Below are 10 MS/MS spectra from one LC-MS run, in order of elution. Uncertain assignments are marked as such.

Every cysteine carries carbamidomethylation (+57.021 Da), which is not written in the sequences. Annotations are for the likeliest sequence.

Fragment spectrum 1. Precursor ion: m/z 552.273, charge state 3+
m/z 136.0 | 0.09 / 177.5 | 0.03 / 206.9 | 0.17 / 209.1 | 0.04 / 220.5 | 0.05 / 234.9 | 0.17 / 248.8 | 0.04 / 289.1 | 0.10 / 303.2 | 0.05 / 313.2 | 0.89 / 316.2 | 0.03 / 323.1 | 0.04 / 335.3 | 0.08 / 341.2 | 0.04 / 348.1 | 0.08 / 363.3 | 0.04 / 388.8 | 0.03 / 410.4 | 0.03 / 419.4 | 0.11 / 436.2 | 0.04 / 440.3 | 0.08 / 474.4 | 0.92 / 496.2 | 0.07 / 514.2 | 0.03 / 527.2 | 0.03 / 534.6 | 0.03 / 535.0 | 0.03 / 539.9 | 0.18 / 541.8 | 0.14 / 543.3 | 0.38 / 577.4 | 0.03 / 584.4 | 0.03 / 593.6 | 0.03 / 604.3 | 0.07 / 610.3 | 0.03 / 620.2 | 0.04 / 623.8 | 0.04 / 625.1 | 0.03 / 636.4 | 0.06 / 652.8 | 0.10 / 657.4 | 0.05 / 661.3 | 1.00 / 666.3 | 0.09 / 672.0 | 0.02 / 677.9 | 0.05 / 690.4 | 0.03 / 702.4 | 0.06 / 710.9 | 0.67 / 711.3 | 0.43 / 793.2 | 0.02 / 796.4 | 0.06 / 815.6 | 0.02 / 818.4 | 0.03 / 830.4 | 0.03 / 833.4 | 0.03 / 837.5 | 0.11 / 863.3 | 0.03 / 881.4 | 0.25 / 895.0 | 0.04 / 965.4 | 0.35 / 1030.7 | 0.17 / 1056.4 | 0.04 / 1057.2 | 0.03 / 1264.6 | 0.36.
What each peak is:
y3 +AGR	303.2
y4 +H	440.3
y7^2 +GGA	313.2
y9 +PN[Deamidated]	837.5
y9^2	419.4
y10 +K	965.4
y11^2 +L	539.9
y12^2 +E	604.3
y13 +G	1264.6
y14^2 +G	661.3
y15^2 +V	710.9
y15^3	474.4
b2 +AY	234.9
b6	577.4
b6^2	289.1
b7 +L	690.4
b8 +K	818.4
b10 +PN[Deamidated]	1030.7
b3-H2O	316.2
a2	206.9
y14-NH3^2 or y14-H2O^2	652.8
immonium Y	136.0
What it could be:
  AYVGGELKPN[Deamidated]GGAHAGR - very high

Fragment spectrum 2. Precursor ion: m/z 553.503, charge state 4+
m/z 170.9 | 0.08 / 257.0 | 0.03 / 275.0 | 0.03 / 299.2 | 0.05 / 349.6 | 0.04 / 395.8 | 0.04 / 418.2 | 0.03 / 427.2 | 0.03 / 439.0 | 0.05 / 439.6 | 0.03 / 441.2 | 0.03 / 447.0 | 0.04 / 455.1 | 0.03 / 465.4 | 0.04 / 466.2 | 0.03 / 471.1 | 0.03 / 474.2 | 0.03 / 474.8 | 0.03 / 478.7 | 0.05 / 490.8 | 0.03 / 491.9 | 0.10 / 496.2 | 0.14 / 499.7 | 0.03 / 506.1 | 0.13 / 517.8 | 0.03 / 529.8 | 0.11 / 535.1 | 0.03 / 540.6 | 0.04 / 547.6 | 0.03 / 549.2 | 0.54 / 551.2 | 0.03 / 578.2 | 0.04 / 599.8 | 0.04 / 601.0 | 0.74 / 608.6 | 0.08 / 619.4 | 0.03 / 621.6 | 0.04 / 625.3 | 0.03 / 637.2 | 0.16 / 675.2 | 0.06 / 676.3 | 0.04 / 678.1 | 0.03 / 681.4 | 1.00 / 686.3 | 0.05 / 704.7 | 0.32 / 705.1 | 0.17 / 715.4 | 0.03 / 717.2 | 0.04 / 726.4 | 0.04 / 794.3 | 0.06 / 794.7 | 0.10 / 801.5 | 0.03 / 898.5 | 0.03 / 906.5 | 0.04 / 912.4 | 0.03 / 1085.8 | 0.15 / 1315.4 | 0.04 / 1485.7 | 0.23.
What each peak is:
y8^2	478.7
y11^2 +SGT	601.0
y12^3 +L	439.0
y15 +GGG	1485.7
y15^3	496.2
y19^3	637.2
y20^3 +M	681.4
y21^3 +A	704.7
b2 +VA	170.9
b6	625.3
b7 +T	726.4
b11^2	506.1
y18^3 or b19^3	608.6
What it could be:
  VAMSHVTGGGLSGTEHAACTMH - very high

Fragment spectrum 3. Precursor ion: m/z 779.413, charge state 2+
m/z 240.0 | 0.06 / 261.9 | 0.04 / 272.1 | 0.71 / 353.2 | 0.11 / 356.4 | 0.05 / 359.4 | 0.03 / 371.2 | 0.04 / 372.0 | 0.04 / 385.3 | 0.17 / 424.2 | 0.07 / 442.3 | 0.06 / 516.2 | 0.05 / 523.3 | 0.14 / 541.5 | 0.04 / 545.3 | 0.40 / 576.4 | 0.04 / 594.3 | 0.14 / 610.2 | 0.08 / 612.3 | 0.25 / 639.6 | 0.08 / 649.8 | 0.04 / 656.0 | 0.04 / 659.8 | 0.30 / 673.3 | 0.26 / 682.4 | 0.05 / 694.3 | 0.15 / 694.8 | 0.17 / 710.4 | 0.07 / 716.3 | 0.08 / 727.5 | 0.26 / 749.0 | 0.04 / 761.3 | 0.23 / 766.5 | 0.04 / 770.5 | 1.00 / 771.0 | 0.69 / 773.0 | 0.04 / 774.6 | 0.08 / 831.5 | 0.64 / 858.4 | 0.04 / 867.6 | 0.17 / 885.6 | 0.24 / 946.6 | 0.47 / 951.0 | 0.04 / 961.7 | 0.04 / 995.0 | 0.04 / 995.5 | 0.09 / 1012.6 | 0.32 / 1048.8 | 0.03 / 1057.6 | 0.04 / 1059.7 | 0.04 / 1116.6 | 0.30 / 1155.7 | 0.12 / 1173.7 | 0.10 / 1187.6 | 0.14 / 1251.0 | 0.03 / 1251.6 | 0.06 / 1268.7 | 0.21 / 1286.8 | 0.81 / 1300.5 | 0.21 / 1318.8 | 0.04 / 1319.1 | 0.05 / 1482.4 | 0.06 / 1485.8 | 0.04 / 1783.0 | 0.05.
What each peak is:
y2 +PR	272.1
y3 +L	385.3
y4 +C	545.3
y5 +Q	673.3
y6 +T	774.6
y7 +G	831.5
y8 +N[Deamidated]	946.6
y9 +L	1059.7
y10 +G	1116.6
y11 +A	1187.6
y12 +L	1300.5
y13^2 +S	694.8
b4	371.2
b5 +A	442.3
b7 +GL	612.3
b8 +N[Deamidated]	727.5
b10 +GT	885.6
b12 +QC	1173.7
b13 +L	1286.8
b4-H2O	353.2
b5-H2O	424.2
b8-NH3	710.4
b9-H2O	766.5
b10-H2O	867.6
b11-H2O	995.5
b12-H2O	1155.7
b13-H2O	1268.7
b7-H2O or y11^2	594.3
precursor-H2O^2	770.5
What it could be:
  VASLAGLN[Deamidated]GTQCLPR - very high

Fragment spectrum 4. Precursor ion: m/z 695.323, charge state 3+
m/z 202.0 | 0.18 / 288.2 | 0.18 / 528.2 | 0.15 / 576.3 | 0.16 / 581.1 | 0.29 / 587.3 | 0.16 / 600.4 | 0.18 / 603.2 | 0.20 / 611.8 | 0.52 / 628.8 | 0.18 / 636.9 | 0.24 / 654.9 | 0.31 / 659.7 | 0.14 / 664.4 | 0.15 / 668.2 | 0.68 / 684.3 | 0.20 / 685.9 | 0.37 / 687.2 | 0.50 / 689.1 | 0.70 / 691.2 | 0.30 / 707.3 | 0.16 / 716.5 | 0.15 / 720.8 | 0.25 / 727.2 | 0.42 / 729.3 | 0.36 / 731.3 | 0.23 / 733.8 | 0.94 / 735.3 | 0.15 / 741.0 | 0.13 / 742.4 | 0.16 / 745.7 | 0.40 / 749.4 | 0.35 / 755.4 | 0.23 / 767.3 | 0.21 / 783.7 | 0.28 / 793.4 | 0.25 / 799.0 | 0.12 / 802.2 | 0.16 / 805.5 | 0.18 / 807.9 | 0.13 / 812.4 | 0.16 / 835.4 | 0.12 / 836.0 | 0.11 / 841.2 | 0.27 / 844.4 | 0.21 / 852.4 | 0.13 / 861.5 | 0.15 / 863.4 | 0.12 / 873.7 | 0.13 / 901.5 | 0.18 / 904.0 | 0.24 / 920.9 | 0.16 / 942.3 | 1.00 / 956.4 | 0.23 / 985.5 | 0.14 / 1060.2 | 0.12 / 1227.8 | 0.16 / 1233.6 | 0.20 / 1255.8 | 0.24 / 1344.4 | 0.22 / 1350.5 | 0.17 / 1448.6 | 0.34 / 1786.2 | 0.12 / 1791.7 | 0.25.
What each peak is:
y2 +LR	288.2
y6	716.5
y7 +F	863.4
y10^2 +TEE	611.8
y11^2 +L	668.2
y12^2 +M	733.8
y13^2 +V	783.7
y16^2 +MNT	956.4
b8	861.5
b12^2	684.3
b15^2 +NEA	841.2
b6-NH3	600.4
b7-NH3	731.3
b8-NH3	844.4
precursor-H2O^3	689.1
What it could be:
  GNMNTVMLTEEFNEANLR selected as M+1 - high

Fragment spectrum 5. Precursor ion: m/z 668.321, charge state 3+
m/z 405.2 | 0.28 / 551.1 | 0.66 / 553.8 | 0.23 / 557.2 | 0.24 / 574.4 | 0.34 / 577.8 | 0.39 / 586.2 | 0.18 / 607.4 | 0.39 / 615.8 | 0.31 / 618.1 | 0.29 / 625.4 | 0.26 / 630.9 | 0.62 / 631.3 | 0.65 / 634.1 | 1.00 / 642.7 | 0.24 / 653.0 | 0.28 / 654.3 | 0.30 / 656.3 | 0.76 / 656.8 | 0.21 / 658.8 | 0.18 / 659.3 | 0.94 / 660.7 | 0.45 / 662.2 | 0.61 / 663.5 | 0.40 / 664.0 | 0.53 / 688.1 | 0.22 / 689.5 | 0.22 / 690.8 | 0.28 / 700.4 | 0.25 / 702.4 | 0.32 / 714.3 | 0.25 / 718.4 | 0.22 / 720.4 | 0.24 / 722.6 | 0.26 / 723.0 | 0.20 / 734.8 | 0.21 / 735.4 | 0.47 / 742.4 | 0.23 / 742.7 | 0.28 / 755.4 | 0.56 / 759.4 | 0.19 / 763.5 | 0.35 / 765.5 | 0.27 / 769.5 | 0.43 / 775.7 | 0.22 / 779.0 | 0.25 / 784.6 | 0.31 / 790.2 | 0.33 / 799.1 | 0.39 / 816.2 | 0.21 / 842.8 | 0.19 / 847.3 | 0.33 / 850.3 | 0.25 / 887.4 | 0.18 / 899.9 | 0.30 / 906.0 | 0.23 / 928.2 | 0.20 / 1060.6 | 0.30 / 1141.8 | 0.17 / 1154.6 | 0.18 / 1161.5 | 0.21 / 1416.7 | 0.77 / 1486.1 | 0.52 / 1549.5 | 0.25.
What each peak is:
y3 +TER	405.2
y6 +CGL	735.4
y11^2	630.9
y13 +GV	1416.7
b5	586.2
b7 +GV	742.4
b11	1154.6
b11^2	577.8
b12^2 +L	634.1
b14^2 +CG	742.7
b16^2 +LT	850.3
y5-H2O	557.2
y6-NH3	718.4
b12-H2O^2 or b6-H2O	625.4
b13^2 or a7	714.3
precursor-H2O^3	662.2
What it could be:
  AYMGYGVNLNALCGLTER selected as M+1 - high

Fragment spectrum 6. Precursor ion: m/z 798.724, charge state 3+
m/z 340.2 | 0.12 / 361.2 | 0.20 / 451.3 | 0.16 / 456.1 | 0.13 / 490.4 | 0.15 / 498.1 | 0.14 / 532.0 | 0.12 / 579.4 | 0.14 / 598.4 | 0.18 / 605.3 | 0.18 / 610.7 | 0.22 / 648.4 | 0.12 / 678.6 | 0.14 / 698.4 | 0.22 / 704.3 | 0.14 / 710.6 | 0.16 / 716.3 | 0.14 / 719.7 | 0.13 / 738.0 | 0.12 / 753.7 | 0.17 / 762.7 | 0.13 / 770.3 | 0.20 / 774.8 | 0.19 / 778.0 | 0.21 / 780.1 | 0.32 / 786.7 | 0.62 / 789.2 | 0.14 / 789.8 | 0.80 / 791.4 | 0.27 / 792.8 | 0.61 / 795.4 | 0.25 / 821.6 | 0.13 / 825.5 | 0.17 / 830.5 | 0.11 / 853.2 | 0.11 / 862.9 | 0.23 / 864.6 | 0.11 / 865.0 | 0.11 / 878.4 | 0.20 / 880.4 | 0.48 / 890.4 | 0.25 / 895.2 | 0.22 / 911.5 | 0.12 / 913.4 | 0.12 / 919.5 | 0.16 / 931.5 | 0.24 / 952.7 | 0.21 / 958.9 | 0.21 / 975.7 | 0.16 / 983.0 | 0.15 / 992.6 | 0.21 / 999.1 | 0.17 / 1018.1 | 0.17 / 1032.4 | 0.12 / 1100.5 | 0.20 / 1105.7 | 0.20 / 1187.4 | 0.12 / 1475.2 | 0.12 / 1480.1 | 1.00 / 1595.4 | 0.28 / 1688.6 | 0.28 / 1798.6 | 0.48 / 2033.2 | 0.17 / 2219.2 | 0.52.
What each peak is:
y2 +WR	361.2
y3 +E	490.4
y4 +D	605.3
y5 +V	704.3
y6 +S	791.4
y7 +Q	919.5
y8 +W	1105.7
y12^2	753.7
b10	1100.5
b13^2 +STW	738.0
b16^2 +QSV	895.2
b17^2 +D	952.7
b18 +E	2033.2
b19 +W	2219.2
What it could be:
  FDKPGETLVISTWQSVDEWR selected as M+1 - very high

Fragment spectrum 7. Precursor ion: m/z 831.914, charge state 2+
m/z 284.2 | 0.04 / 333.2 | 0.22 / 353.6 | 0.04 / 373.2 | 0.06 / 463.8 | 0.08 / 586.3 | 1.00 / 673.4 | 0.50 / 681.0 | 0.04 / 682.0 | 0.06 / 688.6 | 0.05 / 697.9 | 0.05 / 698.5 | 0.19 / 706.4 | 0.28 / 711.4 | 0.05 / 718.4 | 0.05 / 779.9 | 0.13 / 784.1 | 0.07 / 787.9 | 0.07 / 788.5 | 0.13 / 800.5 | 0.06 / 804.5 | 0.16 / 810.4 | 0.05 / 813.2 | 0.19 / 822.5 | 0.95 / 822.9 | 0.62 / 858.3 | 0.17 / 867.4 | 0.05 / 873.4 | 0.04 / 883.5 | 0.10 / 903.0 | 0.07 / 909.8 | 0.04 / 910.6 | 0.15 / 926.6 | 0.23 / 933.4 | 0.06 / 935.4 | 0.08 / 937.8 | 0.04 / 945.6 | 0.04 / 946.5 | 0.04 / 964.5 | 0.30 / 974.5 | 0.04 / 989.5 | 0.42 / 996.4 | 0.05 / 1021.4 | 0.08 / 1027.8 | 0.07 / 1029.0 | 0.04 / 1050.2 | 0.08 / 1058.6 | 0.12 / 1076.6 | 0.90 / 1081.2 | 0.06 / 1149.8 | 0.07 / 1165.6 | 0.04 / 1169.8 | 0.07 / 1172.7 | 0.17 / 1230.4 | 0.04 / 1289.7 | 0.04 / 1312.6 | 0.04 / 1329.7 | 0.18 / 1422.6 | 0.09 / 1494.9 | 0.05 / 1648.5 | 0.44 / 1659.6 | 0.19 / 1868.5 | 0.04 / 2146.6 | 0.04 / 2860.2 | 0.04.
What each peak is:
y3 +TGR	333.2
y6 +PGV	586.3
y7 +S	673.4
y8 +M	804.5
y9 +C	964.5
y12 +LVL	1289.7
y13^2 +A	681.0
b3 +DWA	373.2
b6 +LVL	698.5
b7 +C	858.3
b8 +M	989.5
b9 +S	1076.6
b12 +PGV	1329.7
b2-H2O	284.2
b9-H2O	1058.6
precursor-H2O^2	822.5
What it could be:
  DWALVLCMSPGVTGR selected as M+1 - very high

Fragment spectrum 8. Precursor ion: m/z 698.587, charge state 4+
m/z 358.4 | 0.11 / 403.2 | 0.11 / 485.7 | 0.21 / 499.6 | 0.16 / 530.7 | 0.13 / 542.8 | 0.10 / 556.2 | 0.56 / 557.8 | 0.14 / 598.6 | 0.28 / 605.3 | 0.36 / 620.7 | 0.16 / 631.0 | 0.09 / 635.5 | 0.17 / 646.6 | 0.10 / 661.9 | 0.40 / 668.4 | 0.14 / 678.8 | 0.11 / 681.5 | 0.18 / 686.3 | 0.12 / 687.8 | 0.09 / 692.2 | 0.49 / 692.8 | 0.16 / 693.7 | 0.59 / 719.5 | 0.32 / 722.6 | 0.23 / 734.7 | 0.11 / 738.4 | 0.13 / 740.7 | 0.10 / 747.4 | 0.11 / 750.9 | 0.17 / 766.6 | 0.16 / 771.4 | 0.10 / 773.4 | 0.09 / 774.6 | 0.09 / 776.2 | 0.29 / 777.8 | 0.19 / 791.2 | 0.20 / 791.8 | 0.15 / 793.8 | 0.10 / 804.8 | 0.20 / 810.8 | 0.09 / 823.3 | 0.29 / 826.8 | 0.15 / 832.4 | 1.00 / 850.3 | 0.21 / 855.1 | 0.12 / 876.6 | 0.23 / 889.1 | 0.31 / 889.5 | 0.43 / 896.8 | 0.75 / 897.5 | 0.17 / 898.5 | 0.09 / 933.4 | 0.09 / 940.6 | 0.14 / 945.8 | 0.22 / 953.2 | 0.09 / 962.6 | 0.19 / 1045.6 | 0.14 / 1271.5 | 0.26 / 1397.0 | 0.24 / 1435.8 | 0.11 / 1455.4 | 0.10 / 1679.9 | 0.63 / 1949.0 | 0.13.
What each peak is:
y7	876.6
y10^2 +FDA	605.3
y11^2 +L	661.9
y12 +I	1435.8
y14 +ED	1679.9
y15^2 +L	896.8
y15^3	598.6
b8^2	499.6
b9^2 +L	556.2
b10^2 +E	620.7
b11^2 +D	678.8
b12^2 +I	734.7
b13^2 +L	791.8
y13^2 or y19^3	776.2
precursor-H2O^4	693.7
What it could be:
  LHTLMECLLEDILFDAPDMKEEK selected as M+1 - high

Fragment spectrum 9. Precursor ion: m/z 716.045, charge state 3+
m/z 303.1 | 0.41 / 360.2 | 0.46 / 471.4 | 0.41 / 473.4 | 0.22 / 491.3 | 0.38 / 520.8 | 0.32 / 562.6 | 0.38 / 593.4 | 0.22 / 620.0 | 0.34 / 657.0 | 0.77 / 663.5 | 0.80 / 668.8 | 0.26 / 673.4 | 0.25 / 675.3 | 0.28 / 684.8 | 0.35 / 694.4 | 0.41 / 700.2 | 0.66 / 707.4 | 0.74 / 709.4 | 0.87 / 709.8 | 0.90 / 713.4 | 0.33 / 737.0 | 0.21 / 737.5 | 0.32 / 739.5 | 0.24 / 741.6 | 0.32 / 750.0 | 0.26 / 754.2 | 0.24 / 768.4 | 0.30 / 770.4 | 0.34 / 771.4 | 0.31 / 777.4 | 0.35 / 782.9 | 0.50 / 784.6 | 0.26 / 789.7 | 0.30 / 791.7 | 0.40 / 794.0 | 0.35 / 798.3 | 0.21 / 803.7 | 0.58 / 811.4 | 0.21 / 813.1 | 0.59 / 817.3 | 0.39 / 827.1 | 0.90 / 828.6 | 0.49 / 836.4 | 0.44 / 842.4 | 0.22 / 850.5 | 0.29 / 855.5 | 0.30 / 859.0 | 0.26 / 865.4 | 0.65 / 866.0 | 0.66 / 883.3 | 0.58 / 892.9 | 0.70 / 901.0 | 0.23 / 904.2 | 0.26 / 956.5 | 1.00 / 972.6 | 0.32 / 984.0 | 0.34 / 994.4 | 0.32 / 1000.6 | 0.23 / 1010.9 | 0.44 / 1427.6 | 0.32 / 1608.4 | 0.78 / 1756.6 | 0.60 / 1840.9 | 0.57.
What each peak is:
y3 +AGR	303.1
y4 +G	360.2
y5 +M	491.3
y7 +LA	675.3
y15^2	694.4
y19^2	866.0
y20^2 +A	901.0
y21^2 +W	994.4
b5	471.4
b9	855.5
b17^2	791.7
b18^2 +A	827.1
b19^2 +M	892.9
b20 +G	1840.9
y5-H2O	473.4
y8-H2O	770.4
b14-H2O^2	620.0
b10 or b21^2	956.5
precursor-H2O^3	709.4
What it could be:
  GVWAGGDIVTGAATVILAMGAGR selected as M+3 - very high

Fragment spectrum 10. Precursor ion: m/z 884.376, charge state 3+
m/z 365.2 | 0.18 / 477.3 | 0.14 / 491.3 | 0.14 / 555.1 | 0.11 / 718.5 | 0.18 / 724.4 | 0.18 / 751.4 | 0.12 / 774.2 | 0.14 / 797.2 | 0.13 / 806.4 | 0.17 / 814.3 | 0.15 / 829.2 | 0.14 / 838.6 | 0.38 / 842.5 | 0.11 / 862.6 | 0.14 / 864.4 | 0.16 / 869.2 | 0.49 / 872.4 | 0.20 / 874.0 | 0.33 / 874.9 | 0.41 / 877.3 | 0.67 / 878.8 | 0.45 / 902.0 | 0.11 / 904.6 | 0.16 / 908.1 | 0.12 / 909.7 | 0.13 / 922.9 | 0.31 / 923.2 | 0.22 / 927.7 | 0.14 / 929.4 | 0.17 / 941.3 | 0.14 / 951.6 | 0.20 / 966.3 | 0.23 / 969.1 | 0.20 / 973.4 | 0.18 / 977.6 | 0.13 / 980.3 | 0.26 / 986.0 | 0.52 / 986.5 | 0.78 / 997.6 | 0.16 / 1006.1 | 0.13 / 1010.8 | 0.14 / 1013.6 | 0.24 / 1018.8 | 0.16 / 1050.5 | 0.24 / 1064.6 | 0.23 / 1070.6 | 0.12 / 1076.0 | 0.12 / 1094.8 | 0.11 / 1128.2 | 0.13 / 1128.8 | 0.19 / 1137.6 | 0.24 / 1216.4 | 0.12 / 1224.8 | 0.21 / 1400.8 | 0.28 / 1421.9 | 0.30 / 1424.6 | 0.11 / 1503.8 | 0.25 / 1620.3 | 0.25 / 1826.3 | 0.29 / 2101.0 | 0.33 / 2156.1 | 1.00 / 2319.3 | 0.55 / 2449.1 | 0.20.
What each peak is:
y4	491.3
y7 +DSI	806.4
y12^2	718.5
y16^2	986.5
y17^2 +Q	1050.5
y19^3 +YG	774.2
y20 +E	2449.1
b10	1216.4
b14^2	874.0
b15^2 +V	922.9
b19^2	1137.6
y16-H2O^2	977.6
precursor-H2O^3	878.8
What it could be:
  SDEYGQYMELFN[Deamidated]HMVDSILACK - low
  SDEYGQYMELFNHMVDSILACK selected as M+1 - very low
  SDEYGQ[Deamidated]YMELFNHMVDSILACK - very low

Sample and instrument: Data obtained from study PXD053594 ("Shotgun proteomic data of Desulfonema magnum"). The specimen is from Desulfonema magnum str. Montpellier. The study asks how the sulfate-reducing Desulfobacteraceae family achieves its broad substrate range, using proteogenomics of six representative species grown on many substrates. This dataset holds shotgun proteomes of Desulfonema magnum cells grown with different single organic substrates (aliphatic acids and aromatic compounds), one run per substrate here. Enzymatic digestion was performed using trypsin. The data come from Bruker Daltonics amaZon series. MS2 resolution: low (0.5 m/z tolerance).